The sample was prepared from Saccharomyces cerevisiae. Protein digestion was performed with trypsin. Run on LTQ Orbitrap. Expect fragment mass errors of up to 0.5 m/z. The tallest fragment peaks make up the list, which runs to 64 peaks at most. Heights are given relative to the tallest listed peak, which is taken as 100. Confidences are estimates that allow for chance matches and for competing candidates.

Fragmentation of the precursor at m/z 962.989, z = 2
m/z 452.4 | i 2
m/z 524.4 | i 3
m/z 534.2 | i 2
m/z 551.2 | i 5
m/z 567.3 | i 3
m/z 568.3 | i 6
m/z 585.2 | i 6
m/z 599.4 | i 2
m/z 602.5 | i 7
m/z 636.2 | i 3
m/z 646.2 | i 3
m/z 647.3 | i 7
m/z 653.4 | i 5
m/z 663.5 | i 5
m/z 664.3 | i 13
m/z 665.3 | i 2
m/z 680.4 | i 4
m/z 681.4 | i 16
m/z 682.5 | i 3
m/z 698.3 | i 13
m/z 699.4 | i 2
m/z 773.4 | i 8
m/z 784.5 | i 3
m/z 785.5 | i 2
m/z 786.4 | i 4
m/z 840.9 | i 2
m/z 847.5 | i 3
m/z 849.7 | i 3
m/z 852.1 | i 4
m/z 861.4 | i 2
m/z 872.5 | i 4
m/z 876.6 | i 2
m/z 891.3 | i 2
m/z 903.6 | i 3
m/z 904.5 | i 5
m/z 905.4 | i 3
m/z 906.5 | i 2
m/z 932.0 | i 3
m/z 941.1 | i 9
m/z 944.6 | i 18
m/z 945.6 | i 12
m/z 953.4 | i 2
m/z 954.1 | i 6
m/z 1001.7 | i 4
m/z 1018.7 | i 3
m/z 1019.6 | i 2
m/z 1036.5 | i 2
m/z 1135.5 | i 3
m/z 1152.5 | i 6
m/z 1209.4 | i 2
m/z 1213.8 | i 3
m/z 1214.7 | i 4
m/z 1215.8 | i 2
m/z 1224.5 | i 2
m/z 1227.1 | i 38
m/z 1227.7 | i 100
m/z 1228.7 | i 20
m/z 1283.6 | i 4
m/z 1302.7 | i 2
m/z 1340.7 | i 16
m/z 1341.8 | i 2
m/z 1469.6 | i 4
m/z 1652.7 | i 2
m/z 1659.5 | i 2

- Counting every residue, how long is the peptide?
  Number of residues: 16.

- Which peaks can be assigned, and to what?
  * 452.4 = y3 +WLK[Label:13C(6)]
* 599.4 = y4 +F
* 773.4 = y6 +SS
* 872.5 = y7 +V
* 1001.7 = y8 +E
* 1227.7 = y10 +PE
* 1340.7 = y11 +I
* 1469.6 = y12 +E
* 585.2 = b5
* 698.3 = b6 +I
* 1152.5 = b10
* 567.3 = b5-H2O
* 568.3 = b5-NH3
* 680.4 = b6-H2O
* 681.4 = b6-NH3
* 1036.5 = b9-NH3
* 1135.5 = b10-NH3
* 954.1 = precursor-H2O(2+)
* 682.5 = b6-NH3 M+1
* 699.4 = b6 M+1
* 1228.7 = y10 M+1
* 1341.8 = y11 M+1

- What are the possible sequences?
    INNNEIPEEVSSFWLK[Label:13C(6)], almost certain, 99%

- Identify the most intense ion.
  Ion y10 is the peak at m/z 1227.7: the last 10 residues (PEEVSSFWLK), charge 1+.

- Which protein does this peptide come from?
  Probable GTPase-activating protein GYL1 (GYL1, Q04322), residues 259 to 274.

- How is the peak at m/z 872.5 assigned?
  The ion y7 accounts for m/z 872.5: the last 7 residues (VSSFWLK), charge 1+.